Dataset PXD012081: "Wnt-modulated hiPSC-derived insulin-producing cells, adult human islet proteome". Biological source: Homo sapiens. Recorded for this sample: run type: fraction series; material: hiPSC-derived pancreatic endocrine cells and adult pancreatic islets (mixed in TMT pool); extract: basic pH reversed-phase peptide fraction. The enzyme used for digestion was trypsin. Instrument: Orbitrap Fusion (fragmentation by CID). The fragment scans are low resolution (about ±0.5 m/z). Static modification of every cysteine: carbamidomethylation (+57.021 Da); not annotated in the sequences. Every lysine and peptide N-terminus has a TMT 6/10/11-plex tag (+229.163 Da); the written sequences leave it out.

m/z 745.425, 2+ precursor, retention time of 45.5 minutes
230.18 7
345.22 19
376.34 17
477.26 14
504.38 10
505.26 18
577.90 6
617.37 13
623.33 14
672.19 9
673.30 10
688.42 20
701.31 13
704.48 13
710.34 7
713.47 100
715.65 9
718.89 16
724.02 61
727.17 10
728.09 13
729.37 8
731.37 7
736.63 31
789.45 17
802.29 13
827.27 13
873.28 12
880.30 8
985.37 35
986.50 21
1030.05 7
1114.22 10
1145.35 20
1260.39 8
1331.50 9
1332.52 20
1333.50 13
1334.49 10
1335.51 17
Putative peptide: DCPVTALQK
ID confidence: confident, 99%
Runners-up: n/a
Elemental formula: C59[13C]8H114N14[15N]2O19S; Share of listed intensity explained: 36%; From protein: Cyclic AMP-dependent transcription factor ATF-7 (ATF7, P17544); Residues: 397-405; Neutral mass: 1488.835 Da; Residues the ladder does not order: P3-V4
Interpreted peaks: y(1) = 376.34 | y(2) = 504.38 | y(3) = 617.37 | y(4) = 688.42 | y(5) = 789.45 | y(7) = 985.37 | b(1) = 345.22 | b(2) = 505.26 | b(4) = 701.31 | b(5) = 802.29 | b(6) = 873.28 | a(2) = 477.26 | a(4) = 673.30 | prec-H2O++ = 736.63